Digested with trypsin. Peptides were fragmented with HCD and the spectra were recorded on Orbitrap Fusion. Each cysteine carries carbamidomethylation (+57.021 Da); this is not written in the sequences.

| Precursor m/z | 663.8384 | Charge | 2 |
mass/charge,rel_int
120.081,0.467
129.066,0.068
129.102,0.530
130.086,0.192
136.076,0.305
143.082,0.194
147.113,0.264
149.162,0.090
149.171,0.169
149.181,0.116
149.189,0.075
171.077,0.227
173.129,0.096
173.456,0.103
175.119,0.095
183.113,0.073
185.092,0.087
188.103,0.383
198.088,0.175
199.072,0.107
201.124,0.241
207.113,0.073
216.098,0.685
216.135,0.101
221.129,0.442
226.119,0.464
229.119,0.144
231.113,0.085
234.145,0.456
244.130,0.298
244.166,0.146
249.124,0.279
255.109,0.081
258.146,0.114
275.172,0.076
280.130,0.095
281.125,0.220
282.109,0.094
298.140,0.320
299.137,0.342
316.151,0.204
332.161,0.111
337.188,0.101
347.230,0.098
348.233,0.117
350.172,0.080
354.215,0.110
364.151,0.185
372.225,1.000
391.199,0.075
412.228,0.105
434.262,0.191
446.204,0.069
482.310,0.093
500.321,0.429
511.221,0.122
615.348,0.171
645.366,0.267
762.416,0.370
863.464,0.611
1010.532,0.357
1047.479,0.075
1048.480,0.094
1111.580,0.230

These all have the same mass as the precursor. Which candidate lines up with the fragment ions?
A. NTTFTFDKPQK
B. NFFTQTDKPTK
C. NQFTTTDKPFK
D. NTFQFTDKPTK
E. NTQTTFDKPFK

A.

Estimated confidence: confident, 99%
Labelled peaks:
y3	372.225
b2	216.098
y7	863.464
y1-H2O	129.102
immonium F	120.081
int. PQ	226.119
int. TF-CO	221.129
y4	500.321
a2	188.103
y6	762.416
y8	1010.532
b3-H2O	299.137
int. DK	244.130
int. TF	249.124
y1	147.113
y9	1111.580
y1-NH3	130.086
int. TFD	364.151
b2-H2O	198.088
y5	615.348
int. FTFD	511.221
y2-NH3	258.146
int. TTF-H2O	332.161
y3-H2O	354.215
b2-NH3	199.072
int. DK-CO	216.135
y4-H2O	482.310
int. TF-H2O	231.113
int. TTF	350.172
y2	275.172
int. FDK	391.199
b4-H2O	446.204